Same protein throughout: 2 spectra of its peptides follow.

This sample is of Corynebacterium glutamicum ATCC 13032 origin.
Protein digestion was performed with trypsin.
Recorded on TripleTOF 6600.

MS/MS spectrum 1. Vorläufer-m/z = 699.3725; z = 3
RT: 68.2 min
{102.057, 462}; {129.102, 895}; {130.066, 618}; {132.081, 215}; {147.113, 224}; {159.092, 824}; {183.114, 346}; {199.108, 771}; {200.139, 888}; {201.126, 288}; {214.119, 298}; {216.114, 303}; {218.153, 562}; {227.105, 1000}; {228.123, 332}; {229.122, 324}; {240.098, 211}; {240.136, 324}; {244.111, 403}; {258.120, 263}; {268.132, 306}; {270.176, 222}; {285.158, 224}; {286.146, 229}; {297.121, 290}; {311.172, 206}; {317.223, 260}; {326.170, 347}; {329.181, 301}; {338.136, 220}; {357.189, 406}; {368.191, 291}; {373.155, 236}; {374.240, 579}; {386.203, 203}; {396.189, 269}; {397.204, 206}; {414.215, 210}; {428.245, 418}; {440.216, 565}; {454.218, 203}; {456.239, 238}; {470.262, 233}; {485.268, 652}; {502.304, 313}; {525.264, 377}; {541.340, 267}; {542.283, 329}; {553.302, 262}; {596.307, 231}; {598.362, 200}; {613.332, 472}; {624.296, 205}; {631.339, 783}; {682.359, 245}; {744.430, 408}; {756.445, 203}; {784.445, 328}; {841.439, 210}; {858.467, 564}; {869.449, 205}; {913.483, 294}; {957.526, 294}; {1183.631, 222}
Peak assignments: y1 (147.113); y2 (218.153); y3 (317.223); y4 (374.240); y5 (502.304); y6 (631.339); y7 (744.430); y8 (858.467); y9 (957.526); y11 (1183.631); b2 (200.139); b3 (329.181); b4 (428.245); b5 (541.340); b6 (598.362); b7 (784.445); b8 (913.483); y1-H2O (129.102); y2-NH3 (201.126); y5-NH3 (485.268); y6-H2O (613.332); y8-NH3 (841.439); y9-H2O++ (470.262); b2-NH3 (183.114); b3-H2O (311.172); a7 (756.445); int. EP-CO (199.108); int. VN (214.119); int. GW-CO (216.114); int. EP (227.105); int. GW (244.111); int. QGV (285.158); int. PEV (326.170); int. PEVN (440.216); int. PEVNI (553.302); immonium W (159.092)
Peptide call: AKEVLGWEPEVNIEQGVAK - near certain

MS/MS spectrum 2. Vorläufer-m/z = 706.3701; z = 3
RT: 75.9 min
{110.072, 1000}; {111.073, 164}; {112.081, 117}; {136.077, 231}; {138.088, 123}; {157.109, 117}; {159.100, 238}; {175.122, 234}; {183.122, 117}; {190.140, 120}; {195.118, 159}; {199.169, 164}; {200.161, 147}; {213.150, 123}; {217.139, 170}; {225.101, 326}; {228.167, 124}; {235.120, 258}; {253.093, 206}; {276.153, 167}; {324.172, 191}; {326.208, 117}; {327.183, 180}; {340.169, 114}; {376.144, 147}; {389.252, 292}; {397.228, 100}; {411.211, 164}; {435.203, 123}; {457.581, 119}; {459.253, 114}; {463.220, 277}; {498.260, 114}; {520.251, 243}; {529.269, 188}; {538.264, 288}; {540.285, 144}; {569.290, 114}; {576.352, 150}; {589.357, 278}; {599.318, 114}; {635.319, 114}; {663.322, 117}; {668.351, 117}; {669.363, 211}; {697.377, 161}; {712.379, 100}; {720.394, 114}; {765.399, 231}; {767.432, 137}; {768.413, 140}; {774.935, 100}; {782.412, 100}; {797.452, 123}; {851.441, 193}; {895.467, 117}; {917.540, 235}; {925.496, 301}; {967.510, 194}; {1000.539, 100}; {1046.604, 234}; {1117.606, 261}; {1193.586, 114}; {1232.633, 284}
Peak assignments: y1 (175.122); y3 (389.252); y5 (589.357); y8 (917.540); y9 (1046.604); y10 (1117.606); y11 (1232.633); b2 (225.101); b3 (324.172); b5 (538.264); b6 (635.319); y1-H2O (157.109); y4-NH3 (459.253); b5-H2O (520.251); immonium H (110.072)
Peptide call: HSVVDPLHDAETNILSTIR - near certain

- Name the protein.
  Nucleoside-diphosphate-sugar epimerases (Cgl0323, Q8NTI4).

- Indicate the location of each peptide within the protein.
  HSVVDPLHDAETNILSTIR (85-103), AKEVLGWEPEVNIEQGVAK (285-303).

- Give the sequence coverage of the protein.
  The peptides cover 38 of the 311 residues, i.e. 12%.